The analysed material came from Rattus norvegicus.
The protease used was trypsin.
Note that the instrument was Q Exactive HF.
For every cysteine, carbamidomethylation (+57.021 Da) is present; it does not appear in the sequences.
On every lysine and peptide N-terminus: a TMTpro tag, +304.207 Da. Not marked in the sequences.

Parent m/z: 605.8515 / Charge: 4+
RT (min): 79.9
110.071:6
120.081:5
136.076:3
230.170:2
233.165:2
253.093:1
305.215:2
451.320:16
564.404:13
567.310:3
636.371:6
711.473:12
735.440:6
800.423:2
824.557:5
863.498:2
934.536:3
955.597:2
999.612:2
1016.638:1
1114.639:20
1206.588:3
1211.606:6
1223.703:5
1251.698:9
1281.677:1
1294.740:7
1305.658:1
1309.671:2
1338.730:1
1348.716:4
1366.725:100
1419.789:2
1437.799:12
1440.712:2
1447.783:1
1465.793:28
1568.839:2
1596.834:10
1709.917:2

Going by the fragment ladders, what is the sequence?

From precursor m/z 605.8515 and charge 4+, the neutral mass comes to 2419.377 Da.

The y-ion series, read from the C-terminus, with a start of 19.018 (water plus a proton):
y1 451.320: +432.302 = K(+304.21)
y2 564.404: +113.084 = L/I
y3 711.473: +147.069 = F
y4 824.557: +113.084 = L/I
y5 955.597: +131.040 = M
Whole peptide (MH+) minus the last y ion: 1464.79 = a stretch that the mass alone does not identify

b fragments, read from the N-terminus, starting with one proton (1.007):
b2 567.310: +566.303 = a gap that fits D + F, or M + M, after taking off the terminal +304.21 (order open)
b3 999.612: +432.302 = K(+304.21)
b4 1114.639: +115.027 = D
b5 1251.698: +137.059 = H
b6 1366.725: +115.027 = D
b7 1465.793: +99.068 = V
b8 1596.834: +131.041 = M
b9 1709.917: +113.083 = L/I
Delta mass, final b ion to full peptide (MH+ minus water): 692.46 = a stretch that the mass alone does not identify

These steps get as far as <gap 566.303>KDHDVMLFLK, leaving the gaps open. Read L as L or I.

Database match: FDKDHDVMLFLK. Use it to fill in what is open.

566.303 Da is (+304.21)-FD, whose residues add up to 566.303.
Whole peptide: calculated 2419.376 Da, measured 2419.377.

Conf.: high
Explained peaks: imm H = 110.071, imm F = 120.081, int DH = 253.093, tag ion = 305.215, y1 = 451.320, y2 = 564.404, b2 = 567.310, y3 = 711.473, int DKDH = 800.423, y4 = 824.557, y5 = 955.597, b3 = 999.612, b4 = 1114.639, a5 = 1223.703, b5 = 1251.698, a6 = 1338.730, b6-H2O = 1348.716, b6 = 1366.725, a7 = 1437.799, b7-H2O = 1447.783, b7 = 1465.793, a8 = 1568.839, b8 = 1596.834, b9 = 1709.917